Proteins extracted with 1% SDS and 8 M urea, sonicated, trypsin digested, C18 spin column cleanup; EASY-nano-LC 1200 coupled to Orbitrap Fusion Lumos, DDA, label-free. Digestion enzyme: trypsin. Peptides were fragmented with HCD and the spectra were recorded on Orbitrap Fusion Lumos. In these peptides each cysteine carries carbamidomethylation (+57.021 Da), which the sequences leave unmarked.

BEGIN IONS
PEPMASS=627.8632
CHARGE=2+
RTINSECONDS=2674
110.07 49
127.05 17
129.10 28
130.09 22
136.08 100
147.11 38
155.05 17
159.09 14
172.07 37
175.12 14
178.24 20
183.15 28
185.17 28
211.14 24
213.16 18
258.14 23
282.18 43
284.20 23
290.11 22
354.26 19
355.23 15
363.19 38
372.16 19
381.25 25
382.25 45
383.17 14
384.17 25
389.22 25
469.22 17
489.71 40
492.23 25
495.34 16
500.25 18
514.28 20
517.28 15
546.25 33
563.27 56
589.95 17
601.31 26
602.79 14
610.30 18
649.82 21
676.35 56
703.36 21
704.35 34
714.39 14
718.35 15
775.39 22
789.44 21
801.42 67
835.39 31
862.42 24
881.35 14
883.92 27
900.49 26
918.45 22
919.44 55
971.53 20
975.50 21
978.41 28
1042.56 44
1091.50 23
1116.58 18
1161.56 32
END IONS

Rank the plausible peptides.
VIAAVSLSGPANR, 0.99

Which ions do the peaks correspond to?
175.12 [y1]; 185.17 [a2]; 213.16 [b2]; 284.20 [b3]; 355.23 [b4]; 514.28 [y5]; 601.31 [y6]; 714.39 [y7]; 801.42 [y8]; 900.49 [y9]; 971.53 [y10]; 1042.56 [y11]
Likely co-fragmented peptide: LPSFHHGEGEILAESEK/3 at m/z 627.31, with 147.11 [y1]; 211.14 [b2]; 363.19 [y3]; 492.23 [y4]; 563.27 [y5]; 676.35 [y6]; 789.44 [y7]; 975.50 [y9]; 1091.50 [b10]; 1161.56 [y11]